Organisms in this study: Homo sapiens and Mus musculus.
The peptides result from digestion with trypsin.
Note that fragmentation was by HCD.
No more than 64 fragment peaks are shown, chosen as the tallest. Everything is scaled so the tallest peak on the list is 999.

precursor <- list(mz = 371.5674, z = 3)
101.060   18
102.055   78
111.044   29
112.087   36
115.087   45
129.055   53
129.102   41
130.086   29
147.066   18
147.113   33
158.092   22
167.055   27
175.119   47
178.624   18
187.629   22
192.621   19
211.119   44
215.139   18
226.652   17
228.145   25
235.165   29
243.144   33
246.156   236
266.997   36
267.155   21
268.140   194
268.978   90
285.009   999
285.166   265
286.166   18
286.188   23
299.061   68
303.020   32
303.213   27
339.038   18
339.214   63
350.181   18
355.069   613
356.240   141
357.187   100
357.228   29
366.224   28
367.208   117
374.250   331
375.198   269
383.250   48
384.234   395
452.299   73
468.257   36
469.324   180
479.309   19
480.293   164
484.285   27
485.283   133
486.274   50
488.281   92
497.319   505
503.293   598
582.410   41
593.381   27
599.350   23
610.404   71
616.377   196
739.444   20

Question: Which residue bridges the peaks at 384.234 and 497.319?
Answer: gap=113.085; residue=leucine or isoleucine (L/I); residue mass=113.084

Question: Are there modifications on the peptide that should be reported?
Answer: Nope.

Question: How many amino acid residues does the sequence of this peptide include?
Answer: Peptide length = 9 residues.

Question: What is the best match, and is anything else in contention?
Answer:
#1 QRVLLEARK - secure

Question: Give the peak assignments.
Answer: 503.293: y4, 497.319: b4, 384.234: b3, 374.250: y3, 285.166: b2, 616.377: y5, 268.140: b2-NH3, 469.324: a4, 480.293: b4-NH3, 356.240: a3, 485.283: y4-H2O, 367.208: b3-NH3, 357.187: int(EAR), 102.055: imm(E), 610.404: b5, 129.102: y1-H2O, 582.410: a5, 112.087: imm(R-NH3), 147.113: y1, 243.144: y4-H2O++, 130.086: y1-NH3, 366.224: b3-H2O, 303.213: y2, 593.381: b5-NH3, 228.145: int(AR), 286.188: y2-NH3, 599.350: y5-NH3, 187.629: y3++, 267.155: b2-H2O, 739.444: b6, 192.621: b3++, 479.309: b4-H2O

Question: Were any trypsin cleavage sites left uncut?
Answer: Cleavage was missed after R2 and R8, for a total of 2.

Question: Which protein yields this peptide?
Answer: Gag-Pol polyprotein (gag-pro-pol, G4V4Z1, Mus musculus), residues 282 to 290; it is shared, with other genes numbering 14.